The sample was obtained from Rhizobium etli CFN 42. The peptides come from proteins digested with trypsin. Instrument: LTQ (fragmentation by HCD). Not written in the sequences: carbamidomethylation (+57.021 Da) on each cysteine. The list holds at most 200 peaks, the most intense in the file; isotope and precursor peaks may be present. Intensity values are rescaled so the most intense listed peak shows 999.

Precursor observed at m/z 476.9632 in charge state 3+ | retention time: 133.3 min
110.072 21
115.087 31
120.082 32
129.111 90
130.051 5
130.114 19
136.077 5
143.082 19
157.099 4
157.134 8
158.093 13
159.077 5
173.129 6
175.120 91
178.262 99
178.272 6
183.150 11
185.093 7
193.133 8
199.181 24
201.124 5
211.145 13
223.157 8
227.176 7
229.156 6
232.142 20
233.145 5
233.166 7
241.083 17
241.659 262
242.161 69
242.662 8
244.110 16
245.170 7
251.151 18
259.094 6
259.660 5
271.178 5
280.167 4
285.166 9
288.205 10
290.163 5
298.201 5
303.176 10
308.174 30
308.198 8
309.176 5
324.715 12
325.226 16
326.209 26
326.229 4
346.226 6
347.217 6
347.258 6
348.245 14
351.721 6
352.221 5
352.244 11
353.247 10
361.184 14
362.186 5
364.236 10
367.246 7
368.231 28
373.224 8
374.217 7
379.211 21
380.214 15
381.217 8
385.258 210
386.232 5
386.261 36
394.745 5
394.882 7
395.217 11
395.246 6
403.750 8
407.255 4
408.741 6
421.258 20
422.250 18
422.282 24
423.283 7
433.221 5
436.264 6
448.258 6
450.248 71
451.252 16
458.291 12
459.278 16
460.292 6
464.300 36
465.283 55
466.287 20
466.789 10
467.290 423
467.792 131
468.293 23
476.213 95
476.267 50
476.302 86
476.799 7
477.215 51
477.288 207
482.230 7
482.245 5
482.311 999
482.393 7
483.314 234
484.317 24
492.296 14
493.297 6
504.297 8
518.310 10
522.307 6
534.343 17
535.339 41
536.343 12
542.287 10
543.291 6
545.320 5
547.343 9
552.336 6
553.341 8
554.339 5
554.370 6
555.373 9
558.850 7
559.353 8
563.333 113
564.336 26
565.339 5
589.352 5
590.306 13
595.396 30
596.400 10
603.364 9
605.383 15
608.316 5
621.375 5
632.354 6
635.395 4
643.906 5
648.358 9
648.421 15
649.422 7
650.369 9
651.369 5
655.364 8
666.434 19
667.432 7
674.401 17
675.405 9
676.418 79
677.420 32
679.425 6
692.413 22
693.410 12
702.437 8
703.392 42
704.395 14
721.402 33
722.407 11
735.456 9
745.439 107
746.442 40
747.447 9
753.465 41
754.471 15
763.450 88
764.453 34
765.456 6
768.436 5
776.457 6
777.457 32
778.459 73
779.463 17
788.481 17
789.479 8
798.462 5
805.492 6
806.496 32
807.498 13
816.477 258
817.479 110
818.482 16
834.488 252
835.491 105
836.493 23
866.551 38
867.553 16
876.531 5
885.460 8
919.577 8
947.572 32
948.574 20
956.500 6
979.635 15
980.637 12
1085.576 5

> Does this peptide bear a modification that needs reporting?
No, none to report.

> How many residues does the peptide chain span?
Residues: 14.

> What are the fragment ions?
{"175.12": "y1", "288.21": "y2", "385.26": "y3", "193.13": "y3^2+", "482.31": "y4", "241.66": "y4^2+", "595.40": "y5", "298.20": "y5^2+", "666.43": "y6", "753.47": "y7", "866.55": "y8", "979.64": "y9", "558.85": "y10^2+", "643.91": "y12^2+", "679.43": "y13^2+", "143.08": "b2", "450.25": "b5", "563.33": "b6", "676.42": "b7", "763.45": "b8", "834.49": "b9", "947.57": "b10", "158.09": "y1-NH3", "271.18": "y2-NH3", "367.25": "y3-H2O", "368.23": "y3-NH3", "464.30": "y4-H2O", "465.28": "y4-NH3", "735.46": "y7-H2O", "635.40": "y12-NH3^2+", "545.32": "b6-H2O", "745.44": "b8-H2O", "373.22": "b8-H2O^2+", "816.48": "b9-H2O", "408.74": "b9-H2O^2+", "115.09": "a2", "535.34": "a6", "648.42": "a7", "806.50": "a9", "919.58": "a10", "159.08": "int(SA)", "173.13": "int(LS-CO)", "183.15": "int(IP-CO)", "199.18": "int(IL-CO)", "201.12": "int(LS)", "211.15": "int(IP)", "223.16": "int(LH-CO)", "227.18": "int(IL)", "251.15": "int(LH)", "308.17": "int(GLH)", "308.20": "int(IPP)", "364.24": "int(LHI)", "379.21": "int(AGLH)", "421.26": "int(GLHI)", "110.07": "immonium H", "242.16": "y4^2+ iso1", "242.66": "y4^2+ iso2", "309.18": "int(GLH) iso1", "386.26": "y3 iso1", "451.25": "b5 iso1", "466.29": "y4-NH3 iso1", "483.31": "y4 iso1", "484.32": "y4 iso2", "536.34": "a6 iso1", "559.35": "y10^2+ iso1", "564.34": "b6 iso1", "565.34": "b6 iso2", "596.40": "y5 iso1", "649.42": "a7 iso1", "667.43": "y6 iso1", "677.42": "b7 iso1", "746.44": "b8-H2O iso1", "747.45": "b8-H2O iso2", "754.47": "y7 iso1", "764.45": "b8 iso1", "765.46": "b8 iso2", "807.50": "a9 iso1", "817.48": "b9-H2O iso1", "818.48": "b9-H2O iso2", "835.49": "b9 iso1", "836.49": "b9 iso2", "867.55": "y8 iso1", "948.57": "b10 iso1", "980.64": "y9 iso1"}

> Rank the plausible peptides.
AAGLHILSAIPPLR
ID confidence: secure

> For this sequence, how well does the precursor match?
m/z (calc) = 476.9610; error = +4.5 ppm.

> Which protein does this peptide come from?
Probable 2-octaprenyl-6-methoxyphenol hydroxylase protein (RHE_CH01962, Q2K8T8), residues 314 to 327.

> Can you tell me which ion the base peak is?
m/z 482.311, ion y4, the last 4 residues (PPLR), charge 1+.